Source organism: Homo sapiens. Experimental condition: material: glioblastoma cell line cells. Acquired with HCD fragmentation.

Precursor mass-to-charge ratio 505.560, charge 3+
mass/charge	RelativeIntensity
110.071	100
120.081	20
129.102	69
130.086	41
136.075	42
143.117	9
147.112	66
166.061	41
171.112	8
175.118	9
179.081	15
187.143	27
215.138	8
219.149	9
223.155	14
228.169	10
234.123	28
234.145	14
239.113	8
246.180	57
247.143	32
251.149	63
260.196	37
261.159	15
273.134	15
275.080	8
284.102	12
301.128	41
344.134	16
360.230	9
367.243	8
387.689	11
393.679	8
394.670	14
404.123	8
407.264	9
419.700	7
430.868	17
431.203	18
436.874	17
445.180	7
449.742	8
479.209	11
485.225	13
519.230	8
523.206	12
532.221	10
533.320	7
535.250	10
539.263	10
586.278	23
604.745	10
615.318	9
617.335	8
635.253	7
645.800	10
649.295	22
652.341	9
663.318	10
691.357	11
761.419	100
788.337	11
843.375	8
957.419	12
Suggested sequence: [Carbamyl]-YHTINGHNC[Carbamidomethyl]EVK (prob. 0.90)
Chemical formula: C63H95N21O21S
Calculated mass: 1513.6732 Da
Intensity explained: 43%
Cleavages seen: 10 of 11
From protein: Heterogeneous nuclear ribonucleoprotein A3 (HNRNPA3, P51991)
Protein positions: 188-199
Protein's organism: Homo sapiens
Peaks accounted for: H immonium at 110.071; y1-H2O+ at 129.102; y1-NH3+ at 130.086; Y immonium at 136.075; y1+ at 147.112; a1+ at 179.081; y2-H2O+ at 228.169; y2+ at 246.180; b2+ at 344.134; y6++ at 393.679; internal NC[Carbamidomethyl]E at 404.123; y11+++ at 436.874; b3+ at 445.180; y8++ at 479.209; y4+ at 535.250; y10++ at 586.278; b10++ at 635.253; y11-H2O++ at 645.800; y5+ at 649.295; y7+ at 843.375; y8+ at 957.419